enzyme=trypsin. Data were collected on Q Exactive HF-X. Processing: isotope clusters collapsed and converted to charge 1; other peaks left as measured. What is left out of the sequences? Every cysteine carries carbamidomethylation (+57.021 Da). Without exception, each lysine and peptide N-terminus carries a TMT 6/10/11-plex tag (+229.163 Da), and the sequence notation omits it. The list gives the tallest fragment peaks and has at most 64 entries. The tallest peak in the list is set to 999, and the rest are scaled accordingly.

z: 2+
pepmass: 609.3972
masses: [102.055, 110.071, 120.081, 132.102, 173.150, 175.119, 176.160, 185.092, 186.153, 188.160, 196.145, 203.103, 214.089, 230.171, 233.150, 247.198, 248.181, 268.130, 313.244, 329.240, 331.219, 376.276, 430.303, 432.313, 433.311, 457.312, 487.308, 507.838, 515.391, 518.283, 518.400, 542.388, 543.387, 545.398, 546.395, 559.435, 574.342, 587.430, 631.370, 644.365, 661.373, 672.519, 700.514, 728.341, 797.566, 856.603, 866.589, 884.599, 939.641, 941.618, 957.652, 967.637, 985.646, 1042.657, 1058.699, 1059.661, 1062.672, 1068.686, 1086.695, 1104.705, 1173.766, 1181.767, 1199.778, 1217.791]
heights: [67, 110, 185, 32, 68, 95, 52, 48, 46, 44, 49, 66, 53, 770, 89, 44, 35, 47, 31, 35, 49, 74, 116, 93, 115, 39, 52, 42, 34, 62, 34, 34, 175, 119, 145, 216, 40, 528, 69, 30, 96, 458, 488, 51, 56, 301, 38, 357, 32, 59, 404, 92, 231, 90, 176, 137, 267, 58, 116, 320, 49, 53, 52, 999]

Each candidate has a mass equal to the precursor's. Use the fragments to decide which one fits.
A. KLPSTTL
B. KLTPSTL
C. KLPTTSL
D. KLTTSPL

Answer: A (KLPSTTL). Matched b and y ions per candidate: 10 for A, 8 for B, 7 for C and 6 for D.

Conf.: 98%
Annotated peaks: y1 = 132.102; y2 = 233.150; y5 = 518.283; y6 = 631.370; b1 = 587.430; b2 = 700.514; b3 = 797.566; b4 = 884.599; b5 = 985.646; b6 = 1086.695; b4-H2O = 866.589; b5-H2O = 967.637; b6-H2O = 1068.686; a1 = 559.435; a2 = 672.519; a4 = 856.603; a5 = 957.652; a6 = 1058.699; precursor = 1217.791; whole tag = 230.171